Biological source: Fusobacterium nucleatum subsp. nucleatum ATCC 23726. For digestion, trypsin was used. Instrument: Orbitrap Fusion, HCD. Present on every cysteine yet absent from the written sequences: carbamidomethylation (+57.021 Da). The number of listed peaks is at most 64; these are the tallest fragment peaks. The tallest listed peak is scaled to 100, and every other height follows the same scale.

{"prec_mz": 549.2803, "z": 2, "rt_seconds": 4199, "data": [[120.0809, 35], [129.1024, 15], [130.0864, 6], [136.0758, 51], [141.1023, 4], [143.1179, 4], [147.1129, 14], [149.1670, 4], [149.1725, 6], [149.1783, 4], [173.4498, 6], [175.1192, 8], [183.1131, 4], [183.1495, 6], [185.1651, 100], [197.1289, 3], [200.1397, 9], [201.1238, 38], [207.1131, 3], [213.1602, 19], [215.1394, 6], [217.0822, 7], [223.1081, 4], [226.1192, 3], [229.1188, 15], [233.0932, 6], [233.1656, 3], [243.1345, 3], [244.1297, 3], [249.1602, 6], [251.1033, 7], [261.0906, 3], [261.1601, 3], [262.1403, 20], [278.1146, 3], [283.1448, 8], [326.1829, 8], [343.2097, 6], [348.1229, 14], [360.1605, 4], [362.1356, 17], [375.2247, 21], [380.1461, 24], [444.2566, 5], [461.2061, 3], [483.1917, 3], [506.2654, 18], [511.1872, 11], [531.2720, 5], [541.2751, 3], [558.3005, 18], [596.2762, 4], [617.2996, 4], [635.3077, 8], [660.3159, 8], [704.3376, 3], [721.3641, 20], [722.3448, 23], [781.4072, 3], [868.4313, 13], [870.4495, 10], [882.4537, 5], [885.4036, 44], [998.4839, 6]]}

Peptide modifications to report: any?
No, there is none to report.

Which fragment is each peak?
y1 +K: 147.1129
y2 +D: 262.1403
y3 +L: 375.2247
y4 +M: 506.2654
y5 +E: 635.3077
y6 +S: 722.3448
y7 +Y: 885.4036
y8 +I: 998.4839
b2 +VI: 213.1602
y1-H2O: 129.1024
y1-NH3: 130.0864
y2-H2O: 244.1297
y5-H2O: 617.2996
a2: 185.1651
internal LD-CO: 201.1238
internal SE: 217.0822
internal YS-CO: 223.1081
internal LD: 229.1188
internal YS-H2O: 233.0932
internal YS: 251.1033
internal EM: 261.0906
internal SEM: 348.1229
internal MLD: 360.1605
internal YSE-H2O: 362.1356
internal YSE: 380.1461
internal SEML: 461.2061
internal YSEM: 511.1872
immonium Y: 136.0758

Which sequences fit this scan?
{"VIYSEMLDK": 0.99}

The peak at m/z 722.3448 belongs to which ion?
m/z 722.3448 is assigned as y6, that is, the last 6 residues (SEMLDK), charge 1+.

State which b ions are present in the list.
b2.

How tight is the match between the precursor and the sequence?
The expected m/z is 549.2810, making the error -1.3 ppm.

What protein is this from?
Tetratricopeptide repeat protein (HMPREF0397_1026, D5RCU1), residues 577 to 585.